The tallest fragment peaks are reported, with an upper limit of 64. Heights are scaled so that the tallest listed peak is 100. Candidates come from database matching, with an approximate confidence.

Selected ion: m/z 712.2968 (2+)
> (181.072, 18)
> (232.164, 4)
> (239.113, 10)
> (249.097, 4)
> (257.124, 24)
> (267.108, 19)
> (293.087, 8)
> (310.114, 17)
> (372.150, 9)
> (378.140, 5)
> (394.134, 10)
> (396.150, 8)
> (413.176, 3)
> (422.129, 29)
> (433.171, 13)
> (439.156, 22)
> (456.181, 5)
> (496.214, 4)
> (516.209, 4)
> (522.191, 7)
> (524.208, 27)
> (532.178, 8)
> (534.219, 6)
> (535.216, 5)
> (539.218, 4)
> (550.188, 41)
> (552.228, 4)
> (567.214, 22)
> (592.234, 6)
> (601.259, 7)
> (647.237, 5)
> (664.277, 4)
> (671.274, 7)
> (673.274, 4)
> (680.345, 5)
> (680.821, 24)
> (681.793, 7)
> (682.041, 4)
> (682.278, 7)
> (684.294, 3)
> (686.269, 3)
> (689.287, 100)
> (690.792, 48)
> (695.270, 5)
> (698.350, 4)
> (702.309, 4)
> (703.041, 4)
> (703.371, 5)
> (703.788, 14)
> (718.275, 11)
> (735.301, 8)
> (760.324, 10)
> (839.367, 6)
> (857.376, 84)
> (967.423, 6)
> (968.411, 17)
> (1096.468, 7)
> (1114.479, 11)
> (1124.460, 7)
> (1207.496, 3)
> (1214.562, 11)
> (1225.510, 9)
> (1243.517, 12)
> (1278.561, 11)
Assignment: (+43.01)-HEEQPAPGYDTH - very strong
Modified residues: carbamylation on the N-terminus
Chemical formula: C60H82N18O23
Calculated monoisotopic mass: 1422.5800 Da
Mass error: -0.7 ppm
Bond coverage: 10 of 11
Source protein: Tight junction protein 1 (TJP1, Q07157)
Protein positions: 1157-1168
Precursor neutral mass: 1422.579 Da
What each peak is:
- 689.29: y6
- 857.38: y8
- 550.19: b4-NH3
- 257.12: y2
- 567.21: b4
- 439.16: b3
- 181.07: b1
- 310.11: b2
- 968.41: y9-NH3
- 703.79: prec-NH3 2+
- 433.17: int. PGYD
- 1243.52: y11
- 718.28: b6-NH3
- 1114.48: y10
- 239.11: y2-H2O
- 760.32: y7
- 372.15: y3
- 1225.51: y11-H2O
- 735.30: b6
- 671.27: y6-H2O
- 1096.47: y10-H2O
- 601.26: int. PAPGYD
- 839.37: y8-H2O
- 967.42: y9-H2O
- 534.22: int. PGYDT
- 592.23: y5
- 535.22: y4
- 647.24: b5-NH3
- 539.22: a4

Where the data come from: The sample under study is from Homo sapiens. Conditions of this sample: strain: BT-474; material: cultured breast cancer cells; extract: full proteome, hydrophilic strong anion exchange fractionation; fraction: 23. Ions fragmented via HCD.